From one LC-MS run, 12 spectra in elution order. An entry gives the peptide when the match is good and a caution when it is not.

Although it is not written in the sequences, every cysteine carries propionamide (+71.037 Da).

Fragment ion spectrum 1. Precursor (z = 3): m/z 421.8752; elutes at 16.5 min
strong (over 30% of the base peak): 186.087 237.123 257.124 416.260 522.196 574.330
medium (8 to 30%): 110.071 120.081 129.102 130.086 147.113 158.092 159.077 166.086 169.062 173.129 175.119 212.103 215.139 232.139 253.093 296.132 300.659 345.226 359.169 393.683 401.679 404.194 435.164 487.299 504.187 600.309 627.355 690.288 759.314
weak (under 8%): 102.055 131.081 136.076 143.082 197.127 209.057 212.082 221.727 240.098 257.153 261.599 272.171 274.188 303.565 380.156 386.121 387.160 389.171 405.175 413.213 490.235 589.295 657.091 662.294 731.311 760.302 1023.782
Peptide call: RM(+31.99)DSPASAAAVR (fairly confident, 85%)
Assigned peaks: 522.20 b4 | 416.26 y4 | 574.33 y6 | 175.12 y1 | 345.23 y3 | 487.30 y5 | 690.29 b6 | 759.31 b7-H2O | 158.09 y1-NH3 | 435.16 b3 | 504.19 b4-H2O | 253.09 b4-NH3^2 | 627.36 y7-H2O | 662.29 a6 | 380.16 b7-H2O^2 | 274.19 y2 | 760.30 b7-NH3 | 261.60 b4^2 | 389.17 b7^2

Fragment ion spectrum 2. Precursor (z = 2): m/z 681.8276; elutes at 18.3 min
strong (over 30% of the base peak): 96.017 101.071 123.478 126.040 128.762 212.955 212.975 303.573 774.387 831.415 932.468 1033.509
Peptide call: SNQTTGAVQDN(+0.98)VK (tentative, 50%) / SNQTTGAVQ(+0.98)DNVK (doubtful, 35%)
These differ only in where the modification sits.
Assigned peaks for the leading candidate: 831.42 y8 | 932.47 y9 | 101.07 imm(Q) | 1033.51 y10 | 774.39 y7

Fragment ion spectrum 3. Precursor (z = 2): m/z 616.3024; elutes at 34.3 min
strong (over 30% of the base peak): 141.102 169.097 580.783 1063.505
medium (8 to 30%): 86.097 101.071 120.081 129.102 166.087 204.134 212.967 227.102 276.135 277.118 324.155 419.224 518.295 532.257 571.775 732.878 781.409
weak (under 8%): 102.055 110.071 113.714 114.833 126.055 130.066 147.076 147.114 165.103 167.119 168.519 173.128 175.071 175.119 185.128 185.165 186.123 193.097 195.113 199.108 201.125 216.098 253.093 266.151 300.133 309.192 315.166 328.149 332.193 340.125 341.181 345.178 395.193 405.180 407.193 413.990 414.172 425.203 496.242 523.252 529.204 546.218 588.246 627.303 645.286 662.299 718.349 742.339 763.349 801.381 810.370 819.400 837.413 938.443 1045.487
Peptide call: APPETW(+31.99)VSQGK (fairly confident, 90%)
Assigned peaks: 141.10 a2 | 169.10 b2 | 580.78 y10^2 | 1063.51 y9 | 419.22 y4 | 532.26 y9^2 | 129.10 y1-H2O | 518.30 y5 | 101.07 imm(Q) | 204.13 y2 | 227.10 internal PE | 324.16 internal PPE | 571.78 y10-H2O^2 | 837.41 y7 | 328.15 internal PET | 1045.49 y9-H2O | 195.11 internal PP | 266.15 b3 | 199.11 internal PE-CO | 718.35 y6-H2O | 147.11 y1 | 315.17 y3-NH3 | 546.22 internal PETW(+31.99) | 645.29 internal PETW(+31.99)V | 102.06 imm(E) | 395.19 b4 | 186.12 y2-H2O | 523.25 y9-H2O^2 | 216.10 internal SQ | 819.40 y7-H2O | 425.20 internal PPET | 496.24 b5 | 332.19 y3 | 742.34 internal PPETW(+31.99)V | 405.18 internal W(+31.99)VS | 167.12 internal PP-CO

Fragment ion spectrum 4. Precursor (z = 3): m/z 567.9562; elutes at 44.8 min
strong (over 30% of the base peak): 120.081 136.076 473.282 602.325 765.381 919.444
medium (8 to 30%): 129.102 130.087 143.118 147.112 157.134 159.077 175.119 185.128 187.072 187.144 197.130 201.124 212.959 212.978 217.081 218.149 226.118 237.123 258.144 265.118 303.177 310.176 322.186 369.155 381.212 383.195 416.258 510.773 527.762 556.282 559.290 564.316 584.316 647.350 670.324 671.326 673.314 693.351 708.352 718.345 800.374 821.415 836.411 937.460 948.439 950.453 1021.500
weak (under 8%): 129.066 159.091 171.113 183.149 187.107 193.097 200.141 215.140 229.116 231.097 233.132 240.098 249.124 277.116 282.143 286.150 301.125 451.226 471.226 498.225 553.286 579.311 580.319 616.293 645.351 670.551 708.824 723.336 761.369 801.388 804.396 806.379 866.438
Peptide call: LPQPE(+14.02)EGATYEGIQR (leaning, 65%) / LPQPEE(+14.02)GATYEGIQR (doubtful, 20%)
These differ only in where the modification sits.
Assigned peaks for the leading candidate: 136.08 imm(Y) | 473.28 y4 | 602.33 y5 | 765.38 b7 | 919.44 b9-H2O | 175.12 y1 | 303.18 y2 | 673.31 y12-H2O^2 | 937.46 b9 | 584.32 y5-H2O | 836.41 b8 | 708.35 b6 | 383.20 y6^2 | 416.26 y3 | 866.44 y7 | 286.15 y2-NH3 | 579.31 b5 | 183.15 a2

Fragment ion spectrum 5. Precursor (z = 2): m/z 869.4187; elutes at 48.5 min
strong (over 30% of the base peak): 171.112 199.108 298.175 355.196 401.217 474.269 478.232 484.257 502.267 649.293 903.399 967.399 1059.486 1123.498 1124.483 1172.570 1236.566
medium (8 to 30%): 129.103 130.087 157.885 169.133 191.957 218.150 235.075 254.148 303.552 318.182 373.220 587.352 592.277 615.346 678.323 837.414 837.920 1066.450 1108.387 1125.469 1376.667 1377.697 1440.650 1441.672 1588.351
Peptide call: TPVGFIGVGNM(+15.99)GNPM(+31.99)AK (fairly confident, 85%)
Assigned peaks: 478.23 y4 | 1123.50 y11 | 1059.49 y11-CH4SO | 502.27 b5 | 474.27 a5 | 199.11 b2 | 967.40 y9 | 355.20 b4 | 1236.57 y12 | 484.26 b5-H2O | 401.22 internal PVGF | 903.40 y9-CH4SO | 298.18 b3 | 649.29 y6 | 171.11 a2 | 1172.57 y12-CH4SO | 1440.65 y14 | 837.92 precursor-CH4SO^2 isotope | 615.35 b6 | 254.15 internal PVG | 587.35 a6 | 1376.67 y14-CH4SO | 218.15 y2 | 130.09 y1-NH3 | 129.10 y1-H2O | 592.28 y5 | 318.18 internal GFI | 1066.45 y10 | 235.08 internal M(+31.99)A | 837.41 precursor-CH4SO^2

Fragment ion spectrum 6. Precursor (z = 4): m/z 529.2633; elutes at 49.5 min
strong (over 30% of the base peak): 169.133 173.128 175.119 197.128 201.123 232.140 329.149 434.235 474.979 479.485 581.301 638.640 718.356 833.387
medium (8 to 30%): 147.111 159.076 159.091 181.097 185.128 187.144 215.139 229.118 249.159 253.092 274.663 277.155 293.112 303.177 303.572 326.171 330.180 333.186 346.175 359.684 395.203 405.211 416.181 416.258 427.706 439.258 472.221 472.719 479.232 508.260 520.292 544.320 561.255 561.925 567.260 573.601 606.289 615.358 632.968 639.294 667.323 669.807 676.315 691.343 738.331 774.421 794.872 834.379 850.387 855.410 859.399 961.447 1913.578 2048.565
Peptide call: VTPVELHDYVQN(+0.98)HFTSAR (confident, 98%)
Assigned peaks: 173.13 a2 | 581.30 y5 | 201.12 b2 | 833.39 y7 | 479.49 y16^4 isotope | 434.24 y4 | 718.36 y6 | 638.64 y16^3 | 175.12 y1 | 326.17 internal PVE | 479.23 y16^4 | 606.29 y15^3 | 738.33 y12^2 | 472.72 y8-NH3^2 | 359.68 y6^2 | 961.45 y8 | 794.87 y13^2 | 850.39 y14-H2O^2 | 691.34 internal PVELHD | 859.40 y14^2 | 669.81 y11^2 | 472.22 y8-H2O^2 | 333.19 y3

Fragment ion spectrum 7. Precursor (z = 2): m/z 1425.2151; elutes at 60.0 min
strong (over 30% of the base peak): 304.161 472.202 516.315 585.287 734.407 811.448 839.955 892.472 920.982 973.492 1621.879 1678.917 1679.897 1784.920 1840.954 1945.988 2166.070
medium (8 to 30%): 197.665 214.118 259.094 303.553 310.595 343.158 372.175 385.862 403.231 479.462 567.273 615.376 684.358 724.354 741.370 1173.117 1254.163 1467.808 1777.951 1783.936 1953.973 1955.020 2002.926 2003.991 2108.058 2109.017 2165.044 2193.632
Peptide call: NLDELVREILGRCTCPDQFPM(+15.99)IK selected as M+1 (doubtful, 30%)
Assigned peaks: 585.29 b5 | 472.20 b4 | 973.49 y8-H2O | 2165.04 y17 | 684.36 b6 | 343.16 b3 | 1955.02 b16 | 567.27 b5-H2O

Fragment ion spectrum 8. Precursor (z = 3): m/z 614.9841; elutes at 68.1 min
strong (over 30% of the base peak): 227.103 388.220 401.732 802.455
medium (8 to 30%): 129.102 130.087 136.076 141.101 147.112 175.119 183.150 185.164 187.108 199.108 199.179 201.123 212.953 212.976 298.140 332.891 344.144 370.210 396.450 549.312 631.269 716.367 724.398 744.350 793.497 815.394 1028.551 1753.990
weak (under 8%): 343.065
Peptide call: PAEFEGLAPEPGVQVFR (fairly confident, 90%)
Assigned peaks: 802.46 y7 | 401.73 y7^2 | 744.35 b7 | 815.39 b8 | 175.12 y1 | 1028.55 y9 | 631.27 b6 | 298.14 b3 | 549.31 y4 | 141.10 a2

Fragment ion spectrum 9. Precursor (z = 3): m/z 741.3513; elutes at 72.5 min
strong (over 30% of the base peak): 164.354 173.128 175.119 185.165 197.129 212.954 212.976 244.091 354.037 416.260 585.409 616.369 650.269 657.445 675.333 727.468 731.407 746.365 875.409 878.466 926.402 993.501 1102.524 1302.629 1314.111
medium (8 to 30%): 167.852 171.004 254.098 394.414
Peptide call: GPGM(+15.99)QYYLSSQDFDSLLQR selected as M+1 (leaning, 65%) / GP(+15.99)GMQYYLSSQDFDSLLQR selected as M+1 (doubtful, 25%)
These differ only in where the modification sits.
Assigned peaks for the leading candidate: 731.41 y6 | 175.12 y1 | 993.50 y8 | 616.37 y5 | 926.40 b8 | 650.27 b6 | 878.47 y7 | 416.26 y3

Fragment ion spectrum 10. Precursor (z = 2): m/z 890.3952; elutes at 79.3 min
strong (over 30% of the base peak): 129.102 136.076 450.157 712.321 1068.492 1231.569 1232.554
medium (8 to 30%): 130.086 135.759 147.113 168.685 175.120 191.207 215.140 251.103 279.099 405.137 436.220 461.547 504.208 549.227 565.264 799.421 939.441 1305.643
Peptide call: YDGNVYENLFEW(+31.99)AK (fairly confident, 90%)
Assigned peaks: 1231.57 y9 | 136.08 imm(Y) | 1068.49 y8 | 129.10 y1-H2O | 712.32 y5 | 450.16 b4 | 549.23 b5 | 565.26 y4 | 147.11 y1 | 130.09 y1-NH3 | 279.10 b2 | 436.22 y3 | 251.10 a2 | 939.44 y7

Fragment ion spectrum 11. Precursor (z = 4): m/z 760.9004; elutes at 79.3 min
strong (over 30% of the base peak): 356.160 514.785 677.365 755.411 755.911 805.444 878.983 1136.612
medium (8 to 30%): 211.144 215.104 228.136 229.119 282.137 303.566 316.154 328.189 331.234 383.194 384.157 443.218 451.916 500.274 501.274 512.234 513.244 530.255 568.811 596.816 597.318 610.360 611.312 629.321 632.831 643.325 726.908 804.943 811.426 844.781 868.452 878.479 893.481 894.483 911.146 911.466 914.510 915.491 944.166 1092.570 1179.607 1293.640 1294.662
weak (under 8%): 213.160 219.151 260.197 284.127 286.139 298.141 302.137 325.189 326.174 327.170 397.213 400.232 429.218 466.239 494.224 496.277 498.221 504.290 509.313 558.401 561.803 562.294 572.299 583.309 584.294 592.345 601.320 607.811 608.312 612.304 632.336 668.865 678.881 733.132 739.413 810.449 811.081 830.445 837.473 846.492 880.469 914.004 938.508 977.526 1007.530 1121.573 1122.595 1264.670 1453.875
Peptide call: LPVQATPEGLDAAFVGVPLDIGTSNRPGAR and a sodium ion in place of a proton (+21.982 Da), position not fixed by the fragments (fairly confident, 90%)
Assigned peaks: 755.91 y15^2 isotope | 755.41 y15^2 | 677.37 y13^2 | 878.98 y17^2 isotope | 514.79 y10^2 | 805.44 y16^2 isotope | 804.94 y16^2 | 1293.64 y26-NH3^2 | 878.48 y17^2 | 911.15 y27^3 | 914.51 y18^2 isotope | 944.17 y28^3 | 868.45 y26^3 | 894.48 b9 isotope | 915.49 y9 | 451.92 y13^3 | 844.78 y25^3 | 893.48 b9 | 610.36 b6 | 726.91 y14^2 | 211.14 b2 | 914.00 y18^2 | 572.30 y11^2 | 811.08 y24^3 | 397.21 internal PEGL | 509.31 b5 | 284.13 internal PEG | 496.28 internal PLDIG | 739.41 y7-H2O | 325.19 internal PVQ | 592.35 b6-H2O | 326.17 internal PLD | 668.87 y13-NH3^2 | 400.23 y4

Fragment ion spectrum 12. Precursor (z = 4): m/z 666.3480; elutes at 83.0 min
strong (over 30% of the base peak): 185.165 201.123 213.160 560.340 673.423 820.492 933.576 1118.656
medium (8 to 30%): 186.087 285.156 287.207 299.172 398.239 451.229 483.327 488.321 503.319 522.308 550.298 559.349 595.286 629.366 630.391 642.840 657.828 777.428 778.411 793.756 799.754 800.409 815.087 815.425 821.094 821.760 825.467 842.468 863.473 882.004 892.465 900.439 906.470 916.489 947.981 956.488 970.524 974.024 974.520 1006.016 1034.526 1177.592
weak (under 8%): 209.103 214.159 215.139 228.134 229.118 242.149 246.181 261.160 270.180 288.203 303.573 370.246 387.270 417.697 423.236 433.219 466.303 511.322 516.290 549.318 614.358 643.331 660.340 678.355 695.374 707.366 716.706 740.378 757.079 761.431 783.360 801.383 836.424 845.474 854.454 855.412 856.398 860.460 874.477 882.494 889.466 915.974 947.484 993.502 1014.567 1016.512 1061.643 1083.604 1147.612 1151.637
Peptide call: TVELAHVQLAWEHIQEM(+15.99)AATVLR selected as M+1 (fairly confident, 95%)
Assigned peaks: 201.12 b2 | 821.09 y21^3 | 970.52 y9-CH4SO | 630.39 y6 | 1034.53 y9 | 800.41 y13^2 | 947.98 y16-NH3^2 | 451.23 internal ELAH | 488.32 y4 | 559.35 y5 | 906.47 y8 | 974.52 b9-NH3 | 642.84 y11^2 | 1006.02 y17^2 | 892.47 y15^2 | 842.47 y8-CH4SO | 777.43 y7 | 974.02 y17-CH4SO^2 | 956.49 y16^2 | 716.71 y18^3 | 707.37 y12^2 | 1147.61 y10 | 947.48 y16-H2O^2 | 370.25 y3-NH3 | 288.20 y2 | 860.46 b8-H2O | 1016.51 b17^2 | 387.27 y3 | 740.38 y19^3

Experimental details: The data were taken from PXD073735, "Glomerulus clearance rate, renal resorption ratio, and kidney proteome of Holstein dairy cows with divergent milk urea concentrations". The sample comes from Bos taurus. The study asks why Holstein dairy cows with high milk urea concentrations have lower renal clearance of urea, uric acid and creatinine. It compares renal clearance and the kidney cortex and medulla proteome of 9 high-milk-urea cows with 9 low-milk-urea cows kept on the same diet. Sample details: strain: German Holstein; material: kidney cortex and medulla; medium: total mixed ration, 15% crude protein. The protease used was trypsin. The data come from Q Exactive HF.